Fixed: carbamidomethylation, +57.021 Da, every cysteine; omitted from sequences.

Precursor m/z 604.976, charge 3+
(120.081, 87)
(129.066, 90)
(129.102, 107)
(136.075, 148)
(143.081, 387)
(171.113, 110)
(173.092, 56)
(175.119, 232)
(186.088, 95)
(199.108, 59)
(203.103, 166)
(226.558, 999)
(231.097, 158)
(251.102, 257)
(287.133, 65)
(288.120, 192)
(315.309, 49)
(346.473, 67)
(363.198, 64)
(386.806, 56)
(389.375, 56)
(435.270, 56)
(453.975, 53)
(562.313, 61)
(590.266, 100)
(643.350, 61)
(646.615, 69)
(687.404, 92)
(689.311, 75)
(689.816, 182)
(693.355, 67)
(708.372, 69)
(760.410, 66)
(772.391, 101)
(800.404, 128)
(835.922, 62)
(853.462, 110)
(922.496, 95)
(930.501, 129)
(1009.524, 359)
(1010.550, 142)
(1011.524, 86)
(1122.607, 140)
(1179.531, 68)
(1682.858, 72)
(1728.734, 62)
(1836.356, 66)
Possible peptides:
1. AAAGGAEYISTKEELFR (confidence 99%)
Modified residues: none
Formula: C80H125N21O27
Theoretical neutral mass: 1811.9054 Da
Intensity explained: 35%
Bonds covered: 9 of 16
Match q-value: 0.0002
From protein: D-isomer specific 2-hydroxyacid dehydrogenase NAD-binding domain-containing protein (FOMPIDRAFT_51222, S8EL00)
Position in protein: 189-205
Neutral mass: 1811.906 Da
Residues whose order the peaks leave open: G4-E7, T11-K12, L15-F16
What each peak is:
  120.081 imm. F
  136.075 imm. Y
  143.081 b2+
  175.119 y1+
  186.088 int AGG
  435.270 y3+
  643.350 y10++
  689.816 b14++
  693.355 y5+
  800.404 y14++
  835.922 y15++
  922.496 y7+
  1009.524 y8+
  1122.607 y9+

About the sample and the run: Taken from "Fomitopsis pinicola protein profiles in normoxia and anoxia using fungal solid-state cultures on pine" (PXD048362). Sample: Fomitopsis pinicola. The digestion used trypsin. Instrument used: Orbitrap Exploris 480.